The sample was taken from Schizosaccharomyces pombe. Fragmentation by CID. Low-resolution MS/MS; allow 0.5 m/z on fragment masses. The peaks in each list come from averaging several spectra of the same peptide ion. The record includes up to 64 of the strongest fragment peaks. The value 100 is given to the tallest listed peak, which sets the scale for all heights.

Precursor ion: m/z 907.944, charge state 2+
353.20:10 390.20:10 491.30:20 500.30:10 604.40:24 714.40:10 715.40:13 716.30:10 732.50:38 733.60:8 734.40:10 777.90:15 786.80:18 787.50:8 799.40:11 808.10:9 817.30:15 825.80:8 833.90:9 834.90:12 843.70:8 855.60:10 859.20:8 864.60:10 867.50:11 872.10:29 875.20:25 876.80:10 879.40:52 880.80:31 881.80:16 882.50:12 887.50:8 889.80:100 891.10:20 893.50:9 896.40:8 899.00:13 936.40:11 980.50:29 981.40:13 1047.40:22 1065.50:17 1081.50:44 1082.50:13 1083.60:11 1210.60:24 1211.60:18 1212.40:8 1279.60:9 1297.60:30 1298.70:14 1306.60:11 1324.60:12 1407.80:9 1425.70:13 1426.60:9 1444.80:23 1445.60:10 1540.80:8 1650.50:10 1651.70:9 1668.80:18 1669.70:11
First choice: ELQFSETTFQLTDGAK (near certain)
Elemental formula: C80H123N19O29
Theoretical neutral mass: 1813.8734 Da
From protein: Uncharacterized protein C962.01 (SPCC962.01, O14065)
Protein positions: 1001-1016
Peak labels: 353.20 -> b3-H2O; 390.20 -> y4; 491.30 -> y5; 500.30 -> b4-H2O; 604.40 -> y6; 714.40 -> y7-H2O; 715.40 -> y7-NH3; 732.50 -> y7; 733.60 -> y7 iso1; 734.40 -> b6; 817.30 -> b7-H2O; 843.70 -> y15 2+; 879.40 -> y8; 899.00 -> prec-H2O 2+; 936.40 -> b8; 980.50 -> y9; 981.40 -> y9 iso1; 1065.50 -> b9-H2O; 1081.50 -> y10; 1082.50 -> y10 iso1; 1210.60 -> y11; 1279.60 -> y12-H2O; 1297.60 -> y12; 1298.70 -> y12 iso1; 1306.60 -> b11-H2O; 1324.60 -> b11; 1407.80 -> b12-H2O; 1425.70 -> b12; 1426.60 -> b12 iso1; 1444.80 -> y13; 1540.80 -> b13; 1668.80 -> b15; 1669.70 -> b15 iso1